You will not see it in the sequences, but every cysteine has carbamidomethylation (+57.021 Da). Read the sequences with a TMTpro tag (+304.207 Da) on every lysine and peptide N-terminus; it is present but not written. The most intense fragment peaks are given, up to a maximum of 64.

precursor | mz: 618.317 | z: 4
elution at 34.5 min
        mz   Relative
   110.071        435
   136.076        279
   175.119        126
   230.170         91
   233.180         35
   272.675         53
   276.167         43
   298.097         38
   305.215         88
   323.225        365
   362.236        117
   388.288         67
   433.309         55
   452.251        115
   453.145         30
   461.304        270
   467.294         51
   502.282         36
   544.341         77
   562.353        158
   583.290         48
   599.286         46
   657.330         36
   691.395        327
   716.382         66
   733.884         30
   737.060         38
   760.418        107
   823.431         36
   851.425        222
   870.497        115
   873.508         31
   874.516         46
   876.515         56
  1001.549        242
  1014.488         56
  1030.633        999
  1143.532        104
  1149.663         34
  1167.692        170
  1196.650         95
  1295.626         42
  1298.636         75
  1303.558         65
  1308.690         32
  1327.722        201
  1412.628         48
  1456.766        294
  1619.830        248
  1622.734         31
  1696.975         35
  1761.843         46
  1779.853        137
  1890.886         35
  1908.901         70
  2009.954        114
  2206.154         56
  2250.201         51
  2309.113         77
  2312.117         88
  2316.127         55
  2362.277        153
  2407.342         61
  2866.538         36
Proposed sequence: GVTECYECHPKPTQR, near certain, 99%
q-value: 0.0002
From protein: SUMO-activating enzyme subunit 2 (Uba2, B1WC32)
Residues: 154-168
Protein's organism: Rattus norvegicus
Matched peaks: 175.119 y1 | 467.294 y5++ | 1030.633 y6 | 1167.692 y7 | 1327.722 y8 | 1456.766 y9 | 1619.830 y10 | 1779.853 y11 | 1908.901 y12 | 2009.954 y13 | 362.236 b1 | 461.304 b2 | 562.353 b3 | 691.395 b4 | 851.425 b5 | 1014.488 b6 | 1143.532 b7 | 1303.558 b8 | 657.330 b11+++ | 1761.843 y11-H2O | 1890.886 y12-H2O | 544.341 b3-H2O | 433.309 a2 | 823.431 a5 | 298.097 int(CH) | 453.145 int(ECY) | 110.071 immonium H | 136.076 immonium Y | 305.215 whole tag

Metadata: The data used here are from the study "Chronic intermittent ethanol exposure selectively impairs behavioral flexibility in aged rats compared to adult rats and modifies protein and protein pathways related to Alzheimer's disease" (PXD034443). The sample was prepared from Rattus norvegicus. Conditions of this sample: material: hippocampus; time: young adult (8 weeks old at start); tmt mix: ethanol gavage and water gavage rats; fraction: 9. Peptides were produced with trypsin as the protease. Data acquired on Q Exactive HF.